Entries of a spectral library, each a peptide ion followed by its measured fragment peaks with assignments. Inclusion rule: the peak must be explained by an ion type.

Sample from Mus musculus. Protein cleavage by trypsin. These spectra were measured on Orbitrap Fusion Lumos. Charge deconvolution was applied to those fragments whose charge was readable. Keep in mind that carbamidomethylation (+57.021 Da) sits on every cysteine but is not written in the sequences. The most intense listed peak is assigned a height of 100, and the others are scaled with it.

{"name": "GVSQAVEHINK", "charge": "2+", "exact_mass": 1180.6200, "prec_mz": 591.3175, "mz": [110.071, 129.102, 147.113, 157.097, 216.098, 244.130, 261.156, 287.135, 374.242, 437.215, 511.300, 640.341, 739.410, 810.447, 921.484, 1025.538], "RelativeIntensity": [15, 100, 23, 34, 40, 12, 35, 16, 15, 11, 34, 42, 48, 90, 32, 74], "ion": ["immonium H", "a2", "y1", "b2", "SQ internal", "b3", "y2", "SQA internal", "y3", "AVEH internal", "y4", "y5", "y6", "y7", "b9", "y9"]}
P(correct): 99%

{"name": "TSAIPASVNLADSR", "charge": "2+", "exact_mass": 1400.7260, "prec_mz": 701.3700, "mz": [141.102, 169.097, 171.076, 175.119, 189.087, 242.114, 260.124, 262.151, 345.214, 373.208, 448.216, 561.299, 675.341, 774.414, 861.443, 932.480, 1011.521, 1012.504, 1029.533, 1142.617, 1213.649], "RelativeIntensity": [1, 2, 8, 2, 2, 27, 17, 10, 6, 2, 1, 1, 4, 2, 7, 5, 2, 2, 100, 1, 1], "ion": ["PA-CO internal", "PA internal", "b2-H2O", "y1", "b2", "b3-H2O", "b3", "y2", "a4", "b4", "y4", "y5", "y6", "y7", "y8", "y9", "y10-H2O", "y10-NH3", "y10", "y11", "y12"]}
P(correct): 99%